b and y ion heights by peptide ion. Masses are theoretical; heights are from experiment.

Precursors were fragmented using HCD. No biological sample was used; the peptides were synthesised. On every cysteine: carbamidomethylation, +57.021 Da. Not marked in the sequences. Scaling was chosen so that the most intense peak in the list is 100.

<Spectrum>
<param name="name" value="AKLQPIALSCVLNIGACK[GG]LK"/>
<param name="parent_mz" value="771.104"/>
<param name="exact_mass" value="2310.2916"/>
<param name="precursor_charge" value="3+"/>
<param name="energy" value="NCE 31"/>
<masses>790.424 1017.551 903.508 733.403 1181.671 1082.603 1130.635 441.282 200.139 662.365 722.456 835.540 147.113 591.339 704.903 936.016 647.881 651.419 418.274 761.445 452.258 502.335 565.821 922.572 1408.798 260.197 541.805 1294.755 313.223 461.790 1229.703 361.732 509.279 738.887 1056.587 1389.734 1476.766</masses>
<heights>100 38 25 17 17 16 16 15 14 13 12 11 9 8 8 8 7 7 6 6 5 5 5 5 5 4 4 4 3 3 3 2 2 2 1 1 1</heights>
<annotation>"y6" "y8" "y7" "y5" "b11" "b10" "y9" "b4" "b2" "y4" "b7" "b8" "y1" "b11^2" "b13^2" "y16^2" "b12^2" "b6" "b8^2" "b14^2" "y7^2" "y3" "y9^2" "b9" "b13" "y2" "b10^2" "b12" "b3" "b9^2" "y10" "b7^2" "y8^2" "y12^2" "y18^2" "y11" "y12"</annotation>
</Spectrum>

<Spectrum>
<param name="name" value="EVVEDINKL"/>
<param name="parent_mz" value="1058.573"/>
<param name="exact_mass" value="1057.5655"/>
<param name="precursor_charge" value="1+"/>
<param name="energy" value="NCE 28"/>
<masses>572.256 374.240 685.340 602.351 487.324 731.393 927.478 457.229 328.187 799.383 830.462 229.118</masses>
<heights>100 60 60 33 30 24 23 22 21 20 18 15</heights>
<annotation>"b5" "y3" "b6" "y5" "y4" "y6" "b8" "b4" "b3" "b7" "y7" "b2"</annotation>
</Spectrum>

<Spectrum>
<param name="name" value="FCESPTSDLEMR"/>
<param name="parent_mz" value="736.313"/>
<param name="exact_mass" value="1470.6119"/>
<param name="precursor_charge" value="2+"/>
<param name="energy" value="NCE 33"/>
<masses>948.445 1164.520 1035.478 308.106 175.119 548.286 306.159 437.149 750.345 851.393 524.181 474.726 1324.551 518.242 663.313 435.202</masses>
<heights>100 69 61 59 19 18 16 16 15 13 8 6 6 5 4 3</heights>
<annotation>"y8" "y10" "y9" "b2" "y1" "y4" "y2" "b3" "y6" "y7" "b4" "y8^2" "y11" "y9^2" "y5" "y3"</annotation>
</Spectrum>

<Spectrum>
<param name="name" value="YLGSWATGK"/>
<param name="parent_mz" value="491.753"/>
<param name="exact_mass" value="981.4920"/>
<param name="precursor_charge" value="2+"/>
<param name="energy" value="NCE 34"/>
<masses>706.352 305.182 819.436 376.219 277.155 204.134 562.298 649.330 147.113 334.176</masses>
<heights>100 31 20 17 13 12 10 9 4 2</heights>
<annotation>"y7" "y3" "y8" "y4" "b2" "y2" "y5" "y6" "y1" "b3"</annotation>
</Spectrum>

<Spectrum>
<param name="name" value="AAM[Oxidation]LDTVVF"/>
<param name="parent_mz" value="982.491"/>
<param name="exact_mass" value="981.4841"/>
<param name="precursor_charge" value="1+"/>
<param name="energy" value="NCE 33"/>
<masses>290.117 518.228 619.276 403.201 718.344 265.155 817.412 143.081</masses>
<heights>100 48 44 30 19 8 5 4</heights>
<annotation>"b3" "b5" "b6" "b4" "b7" "y2" "b8" "b2"</annotation>
</Spectrum>

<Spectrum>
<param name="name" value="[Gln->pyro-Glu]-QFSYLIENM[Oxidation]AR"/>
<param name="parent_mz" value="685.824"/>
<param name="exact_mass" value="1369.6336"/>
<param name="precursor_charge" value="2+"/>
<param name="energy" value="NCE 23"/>
<masses>636.277 749.361 509.203 622.287 862.445 507.234 735.371 513.258 246.156 346.140 431.726 175.119 393.191 556.774 1125.492 864.414 1025.508 375.184</masses>
<heights>100 82 64 60 34 24 13 7 6 6 5 4 4 3 3 2 2 1</heights>
<annotation>"y5" "y6" "b4" "b5" "y7" "y4" "b6" "y8^2" "y2" "b3" "y7^2" "y1" "y3" "y9^2" "b9" "b7" "y8" "y6^2"</annotation>
</Spectrum>

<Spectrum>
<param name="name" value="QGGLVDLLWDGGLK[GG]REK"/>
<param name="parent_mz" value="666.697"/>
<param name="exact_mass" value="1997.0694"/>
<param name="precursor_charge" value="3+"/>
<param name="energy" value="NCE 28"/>
<masses>772.415 821.949 714.902 658.359 601.817 935.513 451.264 907.002 901.521 1016.548 878.491 508.778 1202.628 186.087 147.113 243.109 926.489 356.193 432.257 674.394 844.500</masses>
<heights>100 54 24 23 22 14 12 12 9 7 6 5 5 4 3 3 3 2 2 2 1</heights>
<annotation>"y12^2" "y13^2" "y11^2" "y10^2" "y9^2" "y16^2" "y7^2" "y15^2" "y7" "y8" "y14^2" "y8^2" "y9" "b2" "y1" "b3" "b16^2" "b4" "y3" "y4" "y6"</annotation>
</Spectrum>

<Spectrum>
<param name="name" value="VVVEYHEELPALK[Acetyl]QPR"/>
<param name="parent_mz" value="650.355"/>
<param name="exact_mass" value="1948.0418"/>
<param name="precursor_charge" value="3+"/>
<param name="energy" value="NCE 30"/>
<masses>851.510 426.259 875.960 683.420 199.144 570.336 985.463 754.457 1098.547 400.230 272.172 680.373 1093.636 1222.679 964.594 925.494 761.904 826.426 856.420 427.255 493.235 727.377 1266.636 175.119 342.214 298.213 285.672 1359.738 482.801 598.303</masses>
<heights>100 76 59 42 41 37 36 35 33 19 18 15 15 14 13 11 9 7 7 6 5 5 5 4 4 3 2 2 1 1</heights>
<annotation>"y7" "y7^2" "y14^2" "y5" "b2" "y4" "b8" "y6" "b9" "y3" "y2" "y11^2" "y9" "y10" "y8" "y15^2" "y12^2" "y13^2" "b7" "b4" "b8^2" "b6" "b11" "y1" "y5^2" "b3" "y4^2" "y11" "y8^2" "b10^2"</annotation>
</Spectrum>

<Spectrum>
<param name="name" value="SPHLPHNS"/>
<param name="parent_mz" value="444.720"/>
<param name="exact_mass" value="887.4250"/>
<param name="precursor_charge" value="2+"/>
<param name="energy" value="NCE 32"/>
<masses>454.204 352.677 357.152 185.092 335.177 401.204 322.151 704.347 220.093 435.235</masses>
<heights>100 66 46 44 43 43 39 28 27 21</heights>
<annotation>"y4" "y6^2" "y3" "b2" "b6^2" "y7^2" "b3" "y6" "y2" "b4"</annotation>
</Spectrum>

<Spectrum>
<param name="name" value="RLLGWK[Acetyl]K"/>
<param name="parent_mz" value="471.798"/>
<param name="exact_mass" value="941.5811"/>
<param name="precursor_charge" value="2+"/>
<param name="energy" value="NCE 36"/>
<masses>626.377 147.113 317.218 440.298 796.483 383.277 560.319 270.192 673.403 503.298 786.487 398.745</masses>
<heights>100 60 60 41 41 15 9 8 8 4 4 1</heights>
<annotation>"b5" "y1" "y2" "b4" "b6" "b3" "y4" "b2" "y5" "y3" "y6" "b6^2"</annotation>
</Spectrum>